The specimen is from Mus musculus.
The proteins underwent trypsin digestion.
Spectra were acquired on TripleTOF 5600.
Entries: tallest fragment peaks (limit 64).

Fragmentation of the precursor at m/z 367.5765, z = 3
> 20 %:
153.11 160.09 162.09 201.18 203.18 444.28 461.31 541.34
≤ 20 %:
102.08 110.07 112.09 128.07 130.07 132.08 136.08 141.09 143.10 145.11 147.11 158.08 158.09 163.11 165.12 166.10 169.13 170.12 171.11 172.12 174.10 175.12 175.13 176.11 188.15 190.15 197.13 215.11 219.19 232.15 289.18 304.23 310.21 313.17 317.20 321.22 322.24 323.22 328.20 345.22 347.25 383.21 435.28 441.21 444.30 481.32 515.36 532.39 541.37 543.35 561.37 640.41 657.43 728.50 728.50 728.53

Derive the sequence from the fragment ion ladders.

A precursor at m/z 367.5765 with charge 3+ means a neutral mass of 1099.708 Da.

The y series is read from the C-terminus and starts from water plus a proton (19.018):
y1 175.12: +156.10 = R
y3 345.22: +170.10 = a mass that would fit A + V, or G + L/I
y4 444.28: +99.06 = V
y5 541.34: +97.06 = P
y6 640.41: +99.07 = V
Last y ion to MH+: 460.30 = R with the terminal +304.21

In the b series, reading runs from the N-terminus and begins at a proton (1.007):
b1 461.31: +460.30 = R with the terminal +304.21
b3 657.43: +196.12 = a mass that would fit P + V

Result: (+304.21)-RVPV<170.10>R, incomplete where a mass is shown.

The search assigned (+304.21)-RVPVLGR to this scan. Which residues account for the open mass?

Gap 170.10 -> LG (170.106)
Calculated mass 1099.713 Da; observed 1099.708 Da.

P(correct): 98%
Assignments: 112.09 immonium R-NH3 | 158.09 y1-NH3+ | 175.12 y1+ | 215.11 y2-NH3+ | 310.21 int. PVL | 328.20 y3-NH3+ | 345.22 y3+ | 444.28 y4+ | 461.31 b1+ | 532.39 a2+ | 541.34 y5+ | 543.35 b2-NH3+ | 640.41 y6+ | 657.43 b3+